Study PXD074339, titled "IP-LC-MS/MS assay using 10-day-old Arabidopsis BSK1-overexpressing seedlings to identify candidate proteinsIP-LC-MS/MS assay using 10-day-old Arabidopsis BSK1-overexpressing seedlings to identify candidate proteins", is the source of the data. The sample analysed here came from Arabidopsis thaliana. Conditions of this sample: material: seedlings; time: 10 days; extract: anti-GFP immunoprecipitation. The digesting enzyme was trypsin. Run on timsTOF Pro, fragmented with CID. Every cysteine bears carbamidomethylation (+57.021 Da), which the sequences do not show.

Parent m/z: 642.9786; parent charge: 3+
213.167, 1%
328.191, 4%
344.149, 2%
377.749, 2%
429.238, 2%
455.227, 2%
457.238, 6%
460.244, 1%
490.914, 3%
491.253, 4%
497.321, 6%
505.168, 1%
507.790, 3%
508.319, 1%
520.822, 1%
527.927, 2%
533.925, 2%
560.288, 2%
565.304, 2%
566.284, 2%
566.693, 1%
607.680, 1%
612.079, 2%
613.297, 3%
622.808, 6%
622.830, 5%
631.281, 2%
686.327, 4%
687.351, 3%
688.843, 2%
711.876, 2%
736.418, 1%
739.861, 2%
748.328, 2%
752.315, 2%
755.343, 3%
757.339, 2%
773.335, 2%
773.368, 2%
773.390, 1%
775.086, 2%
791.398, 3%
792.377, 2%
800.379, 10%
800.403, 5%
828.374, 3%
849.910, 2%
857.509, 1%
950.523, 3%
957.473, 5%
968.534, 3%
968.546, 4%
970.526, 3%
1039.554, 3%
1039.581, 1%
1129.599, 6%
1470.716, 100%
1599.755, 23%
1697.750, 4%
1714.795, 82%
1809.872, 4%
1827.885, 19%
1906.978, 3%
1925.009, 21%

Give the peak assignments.
328.191 = b3; 377.749 = y6 2+; 429.238 = a4; 457.238 = b4; 497.321 = y4; 507.790 = y8 2+; 533.925 = y13 3+; 565.304 = y9 2+; 622.808 = y10 2+; 755.343 = b13-H2O 2+; 800.379 = y13 2+; 828.374 = b14 2+; 1129.599 = y9; 1470.716 = y12; 1599.755 = y13; 1697.750 = y14-NH3; 1714.795 = y14; 1809.872 = y15-H2O; 1827.885 = y15

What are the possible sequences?
VLDEPEDDMETRPKPR
Confidence: 99%